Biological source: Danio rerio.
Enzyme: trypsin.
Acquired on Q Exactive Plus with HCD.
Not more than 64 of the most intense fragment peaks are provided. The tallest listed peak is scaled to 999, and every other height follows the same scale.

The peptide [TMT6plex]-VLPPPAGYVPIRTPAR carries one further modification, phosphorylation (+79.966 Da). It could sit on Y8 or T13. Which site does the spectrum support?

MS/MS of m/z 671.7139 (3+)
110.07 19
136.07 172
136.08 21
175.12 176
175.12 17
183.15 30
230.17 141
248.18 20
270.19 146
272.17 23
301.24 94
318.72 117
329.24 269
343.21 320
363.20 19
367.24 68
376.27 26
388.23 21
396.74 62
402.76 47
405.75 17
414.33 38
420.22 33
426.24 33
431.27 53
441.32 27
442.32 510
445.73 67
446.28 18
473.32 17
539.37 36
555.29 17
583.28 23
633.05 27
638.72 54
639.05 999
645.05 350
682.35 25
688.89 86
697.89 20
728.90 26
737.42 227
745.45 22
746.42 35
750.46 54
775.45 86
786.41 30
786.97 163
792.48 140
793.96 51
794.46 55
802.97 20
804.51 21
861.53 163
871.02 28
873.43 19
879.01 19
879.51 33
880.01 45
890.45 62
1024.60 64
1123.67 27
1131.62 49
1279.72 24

A modification at T13 accounts for y7(2+) at 445.73, y7 at 890.45 and b8 at 1024.60, whereas one at Y8 does not. The site is T13, that is, [TMT6plex]-VLPPPAGYVPIRT[Phospho]PAR.

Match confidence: near certain, 99%
Labelled peaks:
639.05 precursor-98(3+)
442.32 b2
343.21 y3
329.24 b1
737.42 y14-98(2+)
175.12 y1
136.07 immonium Y
786.97 b13-98(2+)
861.53 b7
270.19 int(IR)
230.17 cleaved tag
792.48 y7-98
301.24 a1
688.89 y13-98(2+)
367.24 int(PIR)
445.73 y7(2+)
1024.60 b8
396.74 y7-98(2+)
890.45 y7
794.46 y15-98(2+) iso1
793.96 y15-98(2+)
414.33 a2
539.37 b3
426.24 y4-98
420.22 int(PPPAG)
786.41 y14(2+)
871.02 b15-98(2+)
1123.67 b9
1279.72 y12-98
583.28 int(PPPAGY)
745.45 b12(2+)
804.51 b6
363.20 int(PPPA)
873.43 y7-17
446.28 y8-98(2+)